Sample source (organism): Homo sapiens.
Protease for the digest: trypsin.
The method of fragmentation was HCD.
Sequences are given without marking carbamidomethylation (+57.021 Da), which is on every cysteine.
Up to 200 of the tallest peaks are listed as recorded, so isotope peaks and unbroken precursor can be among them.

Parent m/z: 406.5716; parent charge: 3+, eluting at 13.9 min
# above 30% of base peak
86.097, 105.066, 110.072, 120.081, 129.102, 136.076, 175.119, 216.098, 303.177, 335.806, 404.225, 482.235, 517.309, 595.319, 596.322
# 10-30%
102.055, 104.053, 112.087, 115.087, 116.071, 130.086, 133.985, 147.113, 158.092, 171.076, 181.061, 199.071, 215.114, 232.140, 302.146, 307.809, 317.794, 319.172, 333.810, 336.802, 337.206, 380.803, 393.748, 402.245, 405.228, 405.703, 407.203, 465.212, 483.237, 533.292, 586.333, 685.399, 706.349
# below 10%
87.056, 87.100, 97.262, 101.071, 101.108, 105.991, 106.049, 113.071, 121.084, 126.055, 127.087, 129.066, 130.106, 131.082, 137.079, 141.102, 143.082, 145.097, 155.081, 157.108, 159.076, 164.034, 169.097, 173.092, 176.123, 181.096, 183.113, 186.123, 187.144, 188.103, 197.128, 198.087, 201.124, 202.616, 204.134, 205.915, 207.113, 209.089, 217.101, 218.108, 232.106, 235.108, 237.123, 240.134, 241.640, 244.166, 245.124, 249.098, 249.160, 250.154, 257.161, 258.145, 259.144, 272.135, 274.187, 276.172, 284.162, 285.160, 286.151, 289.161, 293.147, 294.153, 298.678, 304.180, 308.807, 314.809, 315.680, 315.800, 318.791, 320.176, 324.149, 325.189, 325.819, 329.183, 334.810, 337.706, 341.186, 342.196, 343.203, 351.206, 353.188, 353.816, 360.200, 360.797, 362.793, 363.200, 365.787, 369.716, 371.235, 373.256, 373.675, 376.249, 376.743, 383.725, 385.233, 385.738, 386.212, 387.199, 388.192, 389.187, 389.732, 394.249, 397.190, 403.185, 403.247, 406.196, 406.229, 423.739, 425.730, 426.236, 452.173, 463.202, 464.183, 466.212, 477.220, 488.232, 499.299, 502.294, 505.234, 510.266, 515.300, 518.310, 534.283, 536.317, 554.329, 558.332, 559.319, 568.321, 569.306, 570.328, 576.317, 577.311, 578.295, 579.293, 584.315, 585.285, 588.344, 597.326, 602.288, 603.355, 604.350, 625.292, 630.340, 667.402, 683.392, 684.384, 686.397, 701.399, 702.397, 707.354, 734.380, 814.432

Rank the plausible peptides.
FKKEPALTAGR
Assignment confidence: confident

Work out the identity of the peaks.
y1 +R: 175.119
y2 +G: 232.140
y3 +A: 303.177
y4 +T: 404.225
y4++: 202.616
y5 +L: 517.309
y6 +A: 588.344
y7 +P: 685.399
b2 +FK: 276.172
b5++ +KEP: 315.680
b6 +A: 701.399
b6++: 351.206
y1-H2O: 157.108
y1-NH3: 158.092
y2-NH3: 215.114
y3-NH3: 286.151
y4-H2O: 386.212
y4-NH3: 387.199
y5-H2O: 499.299
y5-H2O++: 250.154
b2-NH3: 259.144
b4-H2O: 515.300
b6-H2O: 683.392
b6-H2O++: 342.196
KEPA internal: 426.236
imm. L/I: 86.097
imm. K: 101.108
imm. E: 102.055
imm. R-NH3: 112.087
imm. F: 120.081
imm. L/I 13C: 87.100
imm. F 13C: 121.084
y1 13C: 176.123
y3 13C: 304.180
y4 13C: 405.228
y4 13C2: 406.229
y5 13C: 518.310
y7 13C: 686.397
b6 13C: 702.397

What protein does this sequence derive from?
Interferon regulatory factor 2-binding protein 2 (IRF2BP2, Q7Z5L9), residues 325 to 335.

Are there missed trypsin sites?
missed=2; after K2 and K3.